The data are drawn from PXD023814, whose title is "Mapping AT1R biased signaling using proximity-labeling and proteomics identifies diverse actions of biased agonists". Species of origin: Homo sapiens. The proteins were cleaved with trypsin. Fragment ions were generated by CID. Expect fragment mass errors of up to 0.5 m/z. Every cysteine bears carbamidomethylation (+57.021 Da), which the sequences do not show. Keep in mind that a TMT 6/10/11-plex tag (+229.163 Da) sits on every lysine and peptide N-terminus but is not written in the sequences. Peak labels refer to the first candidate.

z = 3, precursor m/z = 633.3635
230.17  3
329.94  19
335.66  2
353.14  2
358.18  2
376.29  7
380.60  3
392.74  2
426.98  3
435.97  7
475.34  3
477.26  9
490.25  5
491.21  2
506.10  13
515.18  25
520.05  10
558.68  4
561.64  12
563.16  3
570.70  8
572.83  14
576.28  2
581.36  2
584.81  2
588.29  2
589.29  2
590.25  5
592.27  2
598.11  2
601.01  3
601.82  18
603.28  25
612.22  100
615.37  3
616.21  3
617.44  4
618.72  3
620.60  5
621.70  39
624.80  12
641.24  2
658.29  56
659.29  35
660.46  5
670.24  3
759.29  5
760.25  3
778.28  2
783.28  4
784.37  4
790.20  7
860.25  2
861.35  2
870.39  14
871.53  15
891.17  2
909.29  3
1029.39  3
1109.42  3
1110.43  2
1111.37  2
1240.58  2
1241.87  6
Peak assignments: [(376.29, "y1 +K"), (490.25, "y2 +N"), (658.29, "y4 +PA"), (329.94, "y4(2+)"), (759.29, "y5 +T"), (515.18, "y8(2+) +PAT"), (670.24, "b4"), (783.28, "b5 +L"), (870.39, "b6 +S"), (520.05, "b8(2+) +PA"), (570.70, "b9(2+) +T"), (1240.58, "b10 +T"), (358.18, "y1-18"), (612.22, "b10-18(2+)"), (506.10, "y8-18(2+) or y8-17(2+)")]
Potential peptides:
1) NTPQLSPATTPANK	very high, 99%
Modifications: only the fixed ones
Chemical formula: C77[13C]8H142N20[15N]2O26
Monoisotopic mass: 1897.0675 Da
Error: +0.6 ppm
Bonds covered: 8 of 13
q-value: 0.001
Protein match: GTPase-activating protein and VPS9 domain-containing protein 1 (GAPVD1, Q14C86)
Protein positions: 461-474
Neutral mass: 1897.069 Da
Specificity: one end was not made by the enzyme